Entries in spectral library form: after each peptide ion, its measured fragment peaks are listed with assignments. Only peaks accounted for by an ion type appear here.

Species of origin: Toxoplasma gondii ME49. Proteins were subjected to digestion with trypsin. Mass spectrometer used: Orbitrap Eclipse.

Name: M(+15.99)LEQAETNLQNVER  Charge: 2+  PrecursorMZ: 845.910
175.119 14 y1
197.127 16 b2-CH4SO
233.131 53 a2
240.097 7 internal-EQ-H2O
258.109 10 internal-EQ
261.126 44 b2
286.148 5 y2-H2O
304.161 13 y2
326.171 15 b3-CH4SO
371.194 7 internal-LEQ
372.159 6 b3-H2O
390.169 43 b3
403.229 11 y3
517.274 21 y4
518.233 12 b4
589.265 12 b5
645.329 29 y5
718.305 6 b6
758.414 20 y6
872.457 32 y7
973.505 74 y8
1084.541 7 y9-H2O
1085.519 8 y9-NH3
1102.550 75 y9
1155.580 8 y10-H2O
1173.585 100 y10
1283.627 15 y11-H2O
1284.624 19 y11-NH3
1301.644 73 y11
1412.667 12 y12-H2O
1430.687 60 y12
P(correct): 99%

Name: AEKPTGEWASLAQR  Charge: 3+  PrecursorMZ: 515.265
159.091 65 imm(W)
173.091 10 a2
175.118 31 y1
201.086 6 b2
303.178 7 y2
374.215 48 y3
426.234 7 b4
487.298 31 y4
574.331 100 y5
584.307 8 b6
627.363 7 y6-H2O
645.368 54 y6
695.334 6 b7-H2O
713.346 29 b7
831.446 14 y7
899.425 14 b8
P(correct): 99%